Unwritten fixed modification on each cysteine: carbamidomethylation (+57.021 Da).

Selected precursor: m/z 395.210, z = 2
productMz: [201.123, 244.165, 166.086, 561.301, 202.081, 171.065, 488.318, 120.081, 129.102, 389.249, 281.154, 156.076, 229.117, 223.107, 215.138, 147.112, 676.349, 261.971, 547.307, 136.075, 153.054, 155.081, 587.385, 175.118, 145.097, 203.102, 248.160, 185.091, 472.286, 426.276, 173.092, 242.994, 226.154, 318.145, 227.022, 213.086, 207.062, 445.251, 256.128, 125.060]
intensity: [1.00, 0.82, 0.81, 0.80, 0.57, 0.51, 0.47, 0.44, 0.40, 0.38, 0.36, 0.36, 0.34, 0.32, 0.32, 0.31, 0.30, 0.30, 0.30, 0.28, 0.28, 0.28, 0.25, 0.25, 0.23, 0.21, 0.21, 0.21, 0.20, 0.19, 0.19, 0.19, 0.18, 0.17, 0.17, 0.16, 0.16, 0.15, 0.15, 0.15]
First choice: VEPGYPK
Reliability: 0.75
Lower-ranked matches: nothing close
Precursor neutral mass: 788.405 Da
Explained peaks: 147.11 y1+ +K, 244.17 y2+ +P, 561.30 y5+ +PGY, 281.15 y5++, 229.12 b2+ +VE, 129.10 y1-H2O+, 226.15 y2-H2O+, 201.12 a2+, 318.15 PGY internal, 136.08 imm(Y)

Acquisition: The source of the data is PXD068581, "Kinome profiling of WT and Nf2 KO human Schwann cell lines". The biological source of the sample is Homo sapiens. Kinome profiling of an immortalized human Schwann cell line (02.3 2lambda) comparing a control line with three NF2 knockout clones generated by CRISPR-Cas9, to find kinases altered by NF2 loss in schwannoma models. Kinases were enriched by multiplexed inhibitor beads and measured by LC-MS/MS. The sample: strain: hTERT ipn02.3 2lambda Schwann cell line; material: cultured Schwann cells; genotype: NF2 knockout; clone: NF2 knockout clone 3; medium: DMEM with 10% fetal bovine serum; extract: multiplexed kinase inhibitor bead (MIB) enrichment. Peptides were produced with trypsin as the protease. For these measurements the instrument was Q Exactive HF and fragmentation was done by HCD.